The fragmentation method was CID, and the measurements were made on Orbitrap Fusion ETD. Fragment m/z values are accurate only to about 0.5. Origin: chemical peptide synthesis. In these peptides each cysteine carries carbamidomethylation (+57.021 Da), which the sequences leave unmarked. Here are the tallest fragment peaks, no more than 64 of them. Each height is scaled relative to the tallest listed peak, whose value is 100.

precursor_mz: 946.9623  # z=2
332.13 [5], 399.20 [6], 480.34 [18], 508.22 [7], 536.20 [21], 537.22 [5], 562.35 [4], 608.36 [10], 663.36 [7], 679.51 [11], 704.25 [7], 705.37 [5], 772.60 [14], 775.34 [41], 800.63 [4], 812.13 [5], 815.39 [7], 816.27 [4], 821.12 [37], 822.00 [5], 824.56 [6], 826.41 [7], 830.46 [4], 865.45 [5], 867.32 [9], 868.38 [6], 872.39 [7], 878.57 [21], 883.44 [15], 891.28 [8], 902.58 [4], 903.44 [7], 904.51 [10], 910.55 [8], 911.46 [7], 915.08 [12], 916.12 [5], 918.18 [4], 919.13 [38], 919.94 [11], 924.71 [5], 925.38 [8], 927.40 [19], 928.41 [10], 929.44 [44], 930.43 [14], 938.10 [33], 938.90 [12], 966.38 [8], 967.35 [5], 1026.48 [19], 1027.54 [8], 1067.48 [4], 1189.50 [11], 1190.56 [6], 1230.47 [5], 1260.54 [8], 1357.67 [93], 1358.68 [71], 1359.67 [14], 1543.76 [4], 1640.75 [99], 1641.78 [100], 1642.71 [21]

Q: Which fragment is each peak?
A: y5+ at 562.35; y6+ at 663.36; y7+ at 826.41; y8+ at 927.40; y9+ at 1026.48; y10+ at 1189.50; y11+ at 1260.54; y12+ at 1357.67; y12++ at 679.51; y13+ at 1543.76; y13++ at 772.60; y14+ at 1640.75; y14++ at 821.12; y15++ at 878.57; b4+ at 536.20; b6+ at 704.25; b7+ at 867.32; b8+ at 966.38; b9+ at 1067.48; b10+ at 1230.47; b3-H2O+ at 332.13; a4+ at 508.22; prec-H2O++ at 938.10; b4+ 13C at 537.22; b7+ 13C at 868.38; y8+ 13C at 928.41; b8+ 13C at 967.35; y9+ 13C at 1027.54; y10+ 13C at 1190.56; y12+ 13C at 1358.68; y14+ 13C at 1641.78

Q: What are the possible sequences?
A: HDPWPAYVTYTSQTVK (99%)